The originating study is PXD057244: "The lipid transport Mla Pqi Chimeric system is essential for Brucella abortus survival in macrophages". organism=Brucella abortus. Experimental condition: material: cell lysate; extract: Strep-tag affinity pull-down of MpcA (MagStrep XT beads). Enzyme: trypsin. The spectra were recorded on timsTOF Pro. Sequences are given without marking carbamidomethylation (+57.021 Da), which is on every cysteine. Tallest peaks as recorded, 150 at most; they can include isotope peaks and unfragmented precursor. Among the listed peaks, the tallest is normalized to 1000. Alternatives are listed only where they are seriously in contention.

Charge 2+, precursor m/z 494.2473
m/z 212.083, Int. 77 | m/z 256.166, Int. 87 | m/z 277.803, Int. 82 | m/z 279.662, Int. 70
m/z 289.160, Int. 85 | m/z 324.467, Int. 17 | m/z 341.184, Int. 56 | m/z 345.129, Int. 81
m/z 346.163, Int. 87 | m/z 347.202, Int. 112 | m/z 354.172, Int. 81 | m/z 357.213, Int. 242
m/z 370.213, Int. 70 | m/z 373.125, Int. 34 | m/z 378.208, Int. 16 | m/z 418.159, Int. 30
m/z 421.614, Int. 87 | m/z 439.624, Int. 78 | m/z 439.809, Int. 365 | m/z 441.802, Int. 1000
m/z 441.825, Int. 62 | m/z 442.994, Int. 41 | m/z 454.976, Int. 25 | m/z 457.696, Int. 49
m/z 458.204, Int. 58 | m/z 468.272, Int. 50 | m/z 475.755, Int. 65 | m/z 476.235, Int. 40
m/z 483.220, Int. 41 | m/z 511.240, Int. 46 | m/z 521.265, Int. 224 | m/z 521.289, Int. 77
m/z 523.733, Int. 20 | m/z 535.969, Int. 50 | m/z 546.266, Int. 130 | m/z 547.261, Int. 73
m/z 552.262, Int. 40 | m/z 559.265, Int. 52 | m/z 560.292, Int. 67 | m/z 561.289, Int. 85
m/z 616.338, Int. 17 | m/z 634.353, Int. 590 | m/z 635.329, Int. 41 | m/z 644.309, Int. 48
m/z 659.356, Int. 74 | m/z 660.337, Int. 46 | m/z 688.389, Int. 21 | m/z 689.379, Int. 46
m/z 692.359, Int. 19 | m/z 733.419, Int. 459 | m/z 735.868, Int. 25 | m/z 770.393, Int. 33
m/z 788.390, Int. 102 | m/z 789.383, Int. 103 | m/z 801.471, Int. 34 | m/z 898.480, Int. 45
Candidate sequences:
- AQEIAGENR, probability 90%
Modified residues: none
Explained intensity: 8%
Bonds covered: 4 of 8
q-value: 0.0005
From protein: Carboxyl transferase family protein (BruAb1_0019, Q57FZ3)
Order not shown by the fragments: A1-Q2, A5-E7, N8-R9
Fragment annotation:
y5 546.266
y7 788.390
y2 289.160
y6 659.356
y4-NH3 458.204
y7-H2O 770.393